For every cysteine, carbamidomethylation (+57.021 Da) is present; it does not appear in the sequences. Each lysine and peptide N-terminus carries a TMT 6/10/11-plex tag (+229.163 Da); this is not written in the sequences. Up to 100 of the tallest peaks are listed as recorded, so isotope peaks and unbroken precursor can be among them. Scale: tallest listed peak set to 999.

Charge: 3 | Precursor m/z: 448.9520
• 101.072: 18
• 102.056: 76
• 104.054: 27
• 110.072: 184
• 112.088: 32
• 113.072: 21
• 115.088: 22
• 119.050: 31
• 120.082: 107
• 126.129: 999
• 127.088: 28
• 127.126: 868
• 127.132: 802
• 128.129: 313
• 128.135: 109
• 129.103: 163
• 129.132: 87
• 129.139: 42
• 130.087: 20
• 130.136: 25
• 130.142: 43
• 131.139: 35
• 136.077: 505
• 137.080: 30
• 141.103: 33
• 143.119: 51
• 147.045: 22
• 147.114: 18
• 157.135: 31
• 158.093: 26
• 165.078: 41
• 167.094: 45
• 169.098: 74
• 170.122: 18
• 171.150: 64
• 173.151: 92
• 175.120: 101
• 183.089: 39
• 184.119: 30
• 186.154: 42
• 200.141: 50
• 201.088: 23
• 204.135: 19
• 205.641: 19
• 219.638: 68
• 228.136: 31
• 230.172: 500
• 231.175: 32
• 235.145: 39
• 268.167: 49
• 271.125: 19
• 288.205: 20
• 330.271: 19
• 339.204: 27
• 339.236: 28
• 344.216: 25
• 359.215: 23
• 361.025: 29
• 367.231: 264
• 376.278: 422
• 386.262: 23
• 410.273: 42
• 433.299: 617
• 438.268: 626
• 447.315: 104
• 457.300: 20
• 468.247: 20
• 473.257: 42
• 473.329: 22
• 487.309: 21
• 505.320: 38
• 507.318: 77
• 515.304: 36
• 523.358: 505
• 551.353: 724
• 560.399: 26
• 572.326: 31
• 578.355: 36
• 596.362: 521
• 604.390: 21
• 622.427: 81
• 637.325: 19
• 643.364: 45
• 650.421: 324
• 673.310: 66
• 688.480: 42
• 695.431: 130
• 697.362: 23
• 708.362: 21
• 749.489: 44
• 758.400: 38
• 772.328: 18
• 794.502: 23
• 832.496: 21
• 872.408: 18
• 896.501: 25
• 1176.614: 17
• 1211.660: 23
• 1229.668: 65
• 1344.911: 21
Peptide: HAIVVYGK, confident
Mods: only the fixed ones
Elemental formula: C58[13C]8H107N13[15N]2O14
Precursor mass error: +0.8 ppm
Matched intensity: 78%
Organism: Cupriavidus necator
Stretches of unproven order: none
Peak assignments:
- 376.278: y1
- 433.299: y2
- 596.362: y3
- 695.431: y4
- 794.502: y5
- 367.231: b1
- 184.119: b1^2
- 438.268: b2
- 219.638: b2^2
- 551.353: b3
- 650.421: b4
- 749.489: b5
- 578.355: y3-H2O
- 339.236: a1
- 410.273: a2
- 523.358: a3
- 622.427: a4
- 110.072: immonium H
- 136.077: immonium Y
- 230.172: tag ion
- 126.129: tag reporter
- 127.126: tag reporter
- 127.132: tag reporter
- 128.129: tag reporter
- 128.135: tag reporter
- 129.132: tag reporter
- 129.139: tag reporter
- 130.136: tag reporter
- 130.142: tag reporter
- 131.139: tag reporter
- 137.080: immonium Y M+1
- 231.175: tag ion M+1

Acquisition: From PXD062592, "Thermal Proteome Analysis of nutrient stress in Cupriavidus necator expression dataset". Taxonomy: Cupriavidus necator H16. Conditions of this sample: strain: H16; material: cells. Digestion protease: trypsin. The instrument was Q Exactive. Fragment peaks have been charge-reduced to 1+ wherever their charge could be determined.